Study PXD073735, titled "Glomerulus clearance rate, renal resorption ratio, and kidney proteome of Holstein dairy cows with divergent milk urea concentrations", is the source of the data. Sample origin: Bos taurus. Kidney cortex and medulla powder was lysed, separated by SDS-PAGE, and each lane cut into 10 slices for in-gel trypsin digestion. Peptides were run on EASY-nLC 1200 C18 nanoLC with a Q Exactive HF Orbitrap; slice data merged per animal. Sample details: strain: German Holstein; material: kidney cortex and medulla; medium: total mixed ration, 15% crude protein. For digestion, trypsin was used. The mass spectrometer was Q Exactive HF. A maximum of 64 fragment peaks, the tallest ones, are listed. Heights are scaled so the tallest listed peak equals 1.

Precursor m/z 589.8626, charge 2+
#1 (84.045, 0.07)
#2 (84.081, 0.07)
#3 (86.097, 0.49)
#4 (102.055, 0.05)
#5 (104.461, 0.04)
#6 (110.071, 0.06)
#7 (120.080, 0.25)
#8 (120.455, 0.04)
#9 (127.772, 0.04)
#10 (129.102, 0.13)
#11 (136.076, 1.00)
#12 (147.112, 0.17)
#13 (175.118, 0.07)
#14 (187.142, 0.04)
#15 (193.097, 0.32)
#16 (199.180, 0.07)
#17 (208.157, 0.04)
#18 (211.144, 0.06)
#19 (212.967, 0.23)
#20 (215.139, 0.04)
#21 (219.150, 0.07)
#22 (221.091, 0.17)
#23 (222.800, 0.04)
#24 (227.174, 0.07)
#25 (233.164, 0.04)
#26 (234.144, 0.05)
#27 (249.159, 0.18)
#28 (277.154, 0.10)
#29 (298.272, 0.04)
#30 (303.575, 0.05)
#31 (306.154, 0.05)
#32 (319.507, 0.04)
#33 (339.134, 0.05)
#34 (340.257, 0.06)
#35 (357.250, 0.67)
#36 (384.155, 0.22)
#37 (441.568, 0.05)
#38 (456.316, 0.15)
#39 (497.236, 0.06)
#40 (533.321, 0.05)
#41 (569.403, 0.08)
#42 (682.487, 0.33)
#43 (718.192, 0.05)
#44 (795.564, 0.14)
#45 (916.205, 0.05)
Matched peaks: 84.081 [Imm-K-NH3] | 86.097 [Imm-L/I] | 129.102 [y(1)-H2O] | 136.076 [Imm-Y] | 147.112 [y(1)] | 193.097 [a(2)] | 199.180 [internal II-CO] | 211.144 [internal PL] | 221.091 [b(2)] | 227.174 [internal II] | 249.159 [internal YI-CO] | 277.154 [internal YI] | 340.257 [internal III] | 357.250 [y(3)] | 384.155 [b(3)] | 456.316 [y(4)] | 497.236 [b(4)] | 569.403 [y(5)] | 682.487 [y(6)] | 795.564 [y(7)]
Possible peptides:
- GYYIIIVPLK	99%
Modifications: none; Chemical formula: C60H95N11O13; Intensity explained: 74%; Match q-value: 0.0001; Protein match: Receptor-type tyrosine-protein phosphatase delta (PTPRD, A0A3Q1LUB1); Position in protein: 1139-1148; Protein's organism: Bos taurus